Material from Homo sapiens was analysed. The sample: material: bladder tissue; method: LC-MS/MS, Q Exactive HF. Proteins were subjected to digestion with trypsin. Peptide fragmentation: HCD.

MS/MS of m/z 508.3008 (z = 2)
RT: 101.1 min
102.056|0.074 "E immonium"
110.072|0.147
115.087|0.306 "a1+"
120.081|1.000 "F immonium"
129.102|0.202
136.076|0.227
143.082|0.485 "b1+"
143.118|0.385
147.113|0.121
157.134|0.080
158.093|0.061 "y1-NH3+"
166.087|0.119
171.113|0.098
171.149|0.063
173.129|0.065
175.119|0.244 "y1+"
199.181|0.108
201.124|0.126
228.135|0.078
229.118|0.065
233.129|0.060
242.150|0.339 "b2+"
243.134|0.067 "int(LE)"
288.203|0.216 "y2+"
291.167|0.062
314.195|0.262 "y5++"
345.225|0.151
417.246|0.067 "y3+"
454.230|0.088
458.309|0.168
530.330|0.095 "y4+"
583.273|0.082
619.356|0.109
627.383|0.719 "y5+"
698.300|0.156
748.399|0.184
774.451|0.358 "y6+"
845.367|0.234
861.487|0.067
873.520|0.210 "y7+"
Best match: (carb)-VVFPLELR (0.99)
Modifications: carbamylation on the N-terminus
Elemental formula: C48H78N12O12
Calculated monoisotopic mass: 1014.5862 Da
Error: +0.8 ppm
Bonds covered: 7 of 7